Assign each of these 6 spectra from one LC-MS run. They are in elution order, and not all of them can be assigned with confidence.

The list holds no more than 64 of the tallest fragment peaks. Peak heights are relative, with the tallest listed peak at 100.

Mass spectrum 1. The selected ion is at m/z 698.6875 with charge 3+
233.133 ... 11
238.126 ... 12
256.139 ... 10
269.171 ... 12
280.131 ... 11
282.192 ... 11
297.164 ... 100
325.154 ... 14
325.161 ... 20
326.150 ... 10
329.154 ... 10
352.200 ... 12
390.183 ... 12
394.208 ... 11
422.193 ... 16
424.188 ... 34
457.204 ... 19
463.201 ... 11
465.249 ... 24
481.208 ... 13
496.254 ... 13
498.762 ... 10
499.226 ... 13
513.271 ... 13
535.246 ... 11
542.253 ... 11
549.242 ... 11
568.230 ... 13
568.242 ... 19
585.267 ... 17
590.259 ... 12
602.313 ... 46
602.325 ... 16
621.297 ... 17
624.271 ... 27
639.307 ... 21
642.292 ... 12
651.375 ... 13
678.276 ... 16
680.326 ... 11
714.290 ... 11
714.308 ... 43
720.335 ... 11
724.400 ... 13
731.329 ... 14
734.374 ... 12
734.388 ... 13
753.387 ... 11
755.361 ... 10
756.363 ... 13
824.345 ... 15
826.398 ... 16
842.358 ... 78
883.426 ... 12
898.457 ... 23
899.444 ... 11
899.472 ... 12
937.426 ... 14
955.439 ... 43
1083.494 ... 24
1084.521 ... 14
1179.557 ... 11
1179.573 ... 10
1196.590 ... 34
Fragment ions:
m/z 394.208: internal PAQP
m/z 424.188: b5-H2O
m/z 457.204: internal PSGSQ
m/z 481.208: b6-H2O
m/z 568.242: b7-H2O
m/z 602.313: y7
m/z 714.308: b8
m/z 824.345: b9-H2O
m/z 842.358: b9
m/z 898.457: y10
m/z 937.426: b10-H2O
m/z 955.439: b10
m/z 1083.494: b11
m/z 1179.557: b12-NH3
m/z 1196.590: b12
Best hit: EAGPSGSQQLQIPAQPASSLGA (confidence 90%)
Calculated monoisotopic mass: 2093.0389 Da; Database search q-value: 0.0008; Measured neutral mass: 2093.041 Da; Residues the ladder does not order: E1-Q8, P13-Q15, P16-A22

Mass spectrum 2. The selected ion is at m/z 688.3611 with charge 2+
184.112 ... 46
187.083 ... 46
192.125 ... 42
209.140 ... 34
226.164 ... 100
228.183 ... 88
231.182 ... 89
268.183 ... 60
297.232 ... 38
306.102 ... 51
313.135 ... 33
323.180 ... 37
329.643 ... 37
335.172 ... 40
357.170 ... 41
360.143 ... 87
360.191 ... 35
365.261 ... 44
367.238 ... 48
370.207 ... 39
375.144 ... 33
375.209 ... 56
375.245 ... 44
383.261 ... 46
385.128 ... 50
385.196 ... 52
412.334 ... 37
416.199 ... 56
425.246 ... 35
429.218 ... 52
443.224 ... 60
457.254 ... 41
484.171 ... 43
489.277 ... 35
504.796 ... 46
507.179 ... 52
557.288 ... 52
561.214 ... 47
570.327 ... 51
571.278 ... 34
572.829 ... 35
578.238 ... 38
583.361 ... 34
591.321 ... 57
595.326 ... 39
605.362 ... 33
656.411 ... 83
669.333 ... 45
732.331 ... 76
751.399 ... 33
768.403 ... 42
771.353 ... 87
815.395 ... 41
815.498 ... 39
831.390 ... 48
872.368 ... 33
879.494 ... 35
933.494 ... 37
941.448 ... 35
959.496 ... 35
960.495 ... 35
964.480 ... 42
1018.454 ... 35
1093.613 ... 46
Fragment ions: none
Best hit: no confident match
Measured neutral mass: 1374.708 Da

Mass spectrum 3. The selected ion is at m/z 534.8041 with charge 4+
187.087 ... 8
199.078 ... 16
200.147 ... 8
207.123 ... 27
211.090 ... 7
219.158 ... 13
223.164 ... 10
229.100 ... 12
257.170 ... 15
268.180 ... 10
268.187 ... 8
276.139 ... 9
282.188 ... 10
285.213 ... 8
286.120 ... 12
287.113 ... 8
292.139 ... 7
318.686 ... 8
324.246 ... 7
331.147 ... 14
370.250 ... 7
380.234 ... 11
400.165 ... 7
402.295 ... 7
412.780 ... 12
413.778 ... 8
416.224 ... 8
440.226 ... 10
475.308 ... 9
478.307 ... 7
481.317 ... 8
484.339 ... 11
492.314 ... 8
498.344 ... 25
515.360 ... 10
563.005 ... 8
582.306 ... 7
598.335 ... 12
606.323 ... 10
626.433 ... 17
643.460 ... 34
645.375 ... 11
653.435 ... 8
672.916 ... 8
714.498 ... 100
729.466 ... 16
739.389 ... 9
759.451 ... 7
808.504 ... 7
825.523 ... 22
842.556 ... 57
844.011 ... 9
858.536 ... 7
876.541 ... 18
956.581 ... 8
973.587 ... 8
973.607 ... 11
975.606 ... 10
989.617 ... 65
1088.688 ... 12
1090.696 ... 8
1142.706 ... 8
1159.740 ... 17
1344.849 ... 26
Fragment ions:
m/z 370.250: y3-NH3
m/z 498.344: y4-NH3
m/z 515.360: y4
m/z 626.433: y5-NH3
m/z 643.460: y5
m/z 672.916: y12++
m/z 714.498: y6
m/z 729.466: y13++
m/z 825.523: y7-NH3
m/z 842.556: y7
m/z 989.617: y8
m/z 1088.688: y9
m/z 1142.706: y10-NH3
m/z 1159.740: y10
m/z 1344.849: y12
Best hit: DTSFGGNLGKAVFQAKKRVL (confidence 90%)
Calculated monoisotopic mass: 2135.1851 Da; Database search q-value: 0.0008; Measured neutral mass: 2135.187 Da; Residues the ladder does not order: D1-N7, G9-K10, K17-L20

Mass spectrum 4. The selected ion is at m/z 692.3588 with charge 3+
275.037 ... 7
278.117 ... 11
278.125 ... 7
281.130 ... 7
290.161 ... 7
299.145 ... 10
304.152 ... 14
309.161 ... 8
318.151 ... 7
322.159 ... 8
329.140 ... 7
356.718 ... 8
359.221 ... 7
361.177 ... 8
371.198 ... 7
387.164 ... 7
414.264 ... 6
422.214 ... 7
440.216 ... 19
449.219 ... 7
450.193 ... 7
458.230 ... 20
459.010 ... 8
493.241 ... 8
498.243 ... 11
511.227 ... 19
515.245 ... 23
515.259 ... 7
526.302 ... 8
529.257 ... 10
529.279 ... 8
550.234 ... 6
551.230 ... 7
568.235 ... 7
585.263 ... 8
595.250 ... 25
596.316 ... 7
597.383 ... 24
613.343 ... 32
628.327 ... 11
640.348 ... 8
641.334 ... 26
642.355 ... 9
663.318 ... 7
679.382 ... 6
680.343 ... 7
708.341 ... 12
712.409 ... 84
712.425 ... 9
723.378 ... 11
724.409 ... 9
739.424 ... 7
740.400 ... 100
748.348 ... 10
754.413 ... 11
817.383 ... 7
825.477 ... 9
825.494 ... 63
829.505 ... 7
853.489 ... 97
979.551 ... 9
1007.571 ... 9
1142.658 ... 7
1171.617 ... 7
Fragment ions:
m/z 304.152: y3
m/z 361.177: y4
m/z 458.230: y5
m/z 511.227: b5-NH3
m/z 515.245: y6
m/z 595.250: internal PGYNY
m/z 613.343: a6
m/z 628.327: y7
m/z 641.334: b6
m/z 712.409: a7
m/z 723.378: b7-NH3
m/z 740.400: b7
m/z 825.494: a8
m/z 853.489: b8
m/z 1007.571: b10
Best hit: DQARGLVLPGYNYLGPGN[Deamidated]GL (confidence 85%) or something else (confidence 15%)
Calculated monoisotopic mass: 2074.0484 Da; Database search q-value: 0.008; Measured neutral mass: 2074.055 Da; Residues the ladder does not order: D1-L6, P9-G10, Y11-Y13, N18-L20

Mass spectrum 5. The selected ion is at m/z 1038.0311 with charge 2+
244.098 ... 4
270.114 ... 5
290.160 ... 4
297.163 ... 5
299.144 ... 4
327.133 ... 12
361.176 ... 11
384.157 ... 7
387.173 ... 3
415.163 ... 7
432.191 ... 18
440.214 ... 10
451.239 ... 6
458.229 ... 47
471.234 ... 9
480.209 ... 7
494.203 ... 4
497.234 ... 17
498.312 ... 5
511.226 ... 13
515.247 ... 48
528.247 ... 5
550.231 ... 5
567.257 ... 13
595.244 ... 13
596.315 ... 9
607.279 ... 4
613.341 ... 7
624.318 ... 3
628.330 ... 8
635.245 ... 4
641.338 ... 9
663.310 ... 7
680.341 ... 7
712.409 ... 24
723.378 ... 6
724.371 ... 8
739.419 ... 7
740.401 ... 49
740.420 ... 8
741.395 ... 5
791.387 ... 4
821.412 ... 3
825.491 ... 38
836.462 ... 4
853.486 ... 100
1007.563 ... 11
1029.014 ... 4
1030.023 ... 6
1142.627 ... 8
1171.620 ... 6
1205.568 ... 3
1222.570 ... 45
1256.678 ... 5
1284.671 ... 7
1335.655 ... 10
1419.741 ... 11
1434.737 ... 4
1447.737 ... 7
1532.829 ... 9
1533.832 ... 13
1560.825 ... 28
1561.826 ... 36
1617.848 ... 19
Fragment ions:
m/z 244.098: b2
m/z 327.133: internal GPGN[Deamidated]
m/z 361.176: y4
m/z 432.191: internal PGYN
m/z 458.229: y5
m/z 471.234: b4
m/z 511.226: b5-NH3
m/z 515.247: y6
m/z 528.247: b5
m/z 613.341: a6
m/z 624.318: b6-NH3
m/z 628.330: y7
m/z 641.338: b6
m/z 712.409: a7
m/z 723.378: b7-NH3
m/z 724.371: b13++
m/z 740.401: b7
m/z 791.387: y8
m/z 825.491: a8
m/z 836.462: b8-NH3
m/z 853.486: b8
m/z 1007.563: b10
m/z 1029.014: p-H2O++
m/z 1205.568: y12-NH3
m/z 1222.570: y12
m/z 1256.678: a12
m/z 1284.671: b12
m/z 1335.655: y13
m/z 1419.741: a13
m/z 1434.737: y14
m/z 1447.737: b13
m/z 1532.829: a14
m/z 1533.832: a14 M+1
m/z 1560.825: b14
m/z 1561.826: b14 M+1
m/z 1617.848: b15
Best hit: DQARGLVLPGYNYLGPGN[Deamidated]GL (confidence 90%)
Calculated monoisotopic mass: 2074.0484 Da; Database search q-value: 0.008; Measured neutral mass: 2074.048 Da; Residues the ladder does not order: D1-Q2, A3-R4, P9-G10, Y11-N12, G17-L20

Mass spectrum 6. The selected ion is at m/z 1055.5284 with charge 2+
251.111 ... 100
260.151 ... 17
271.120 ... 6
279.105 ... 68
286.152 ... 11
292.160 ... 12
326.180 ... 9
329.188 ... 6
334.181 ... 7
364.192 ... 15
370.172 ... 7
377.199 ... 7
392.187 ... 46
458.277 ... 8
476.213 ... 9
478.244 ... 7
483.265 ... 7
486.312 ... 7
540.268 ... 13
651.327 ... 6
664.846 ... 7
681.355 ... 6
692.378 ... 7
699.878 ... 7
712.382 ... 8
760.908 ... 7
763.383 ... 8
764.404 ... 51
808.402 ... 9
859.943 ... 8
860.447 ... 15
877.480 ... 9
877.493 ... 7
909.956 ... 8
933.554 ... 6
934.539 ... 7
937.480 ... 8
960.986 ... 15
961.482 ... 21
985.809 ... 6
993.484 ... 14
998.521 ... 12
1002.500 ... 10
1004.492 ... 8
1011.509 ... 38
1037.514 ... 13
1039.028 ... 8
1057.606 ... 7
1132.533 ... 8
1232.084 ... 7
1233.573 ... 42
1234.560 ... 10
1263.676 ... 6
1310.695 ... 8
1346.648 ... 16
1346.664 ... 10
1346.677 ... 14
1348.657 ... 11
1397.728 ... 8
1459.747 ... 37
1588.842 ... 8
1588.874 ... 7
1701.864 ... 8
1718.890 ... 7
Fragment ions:
m/z 364.192: a3
m/z 392.187: b3
m/z 486.312: internal LMKI
m/z 540.268: y5
m/z 651.327: b5
m/z 764.404: b6
m/z 859.943: y15++
m/z 860.447: b7-NH3
m/z 877.480: b7
m/z 909.956: b15++
m/z 1002.500: b17-NH3++
m/z 1132.533: y10
m/z 1233.573: y11
m/z 1263.676: b10
m/z 1346.664: y12
m/z 1459.747: y13
m/z 1701.864: y15-NH3
m/z 1718.890: y15
Best hit: DYLMKILTERGYSFTTTA (confidence 90%)
Calculated monoisotopic mass: 2109.0452 Da; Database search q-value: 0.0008; Measured neutral mass: 2109.042 Da; Residues the ladder does not order: D1-L3, M4-K5, E9-R10, G11-S13, F14-T15, T16-A18

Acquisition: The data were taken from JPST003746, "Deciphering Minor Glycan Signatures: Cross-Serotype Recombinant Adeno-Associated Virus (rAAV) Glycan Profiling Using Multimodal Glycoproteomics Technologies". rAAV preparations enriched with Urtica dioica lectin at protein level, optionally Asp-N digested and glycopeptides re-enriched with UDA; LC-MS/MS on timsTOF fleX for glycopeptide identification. The sample: organism: adeno-associated virus (recombinant vector); strain: AAV serotype 5; material: purified recombinant AAV vector preparation. Proteolytic enzyme: Asp-N. For these measurements the instrument was timsTOF fleX MALDI-2.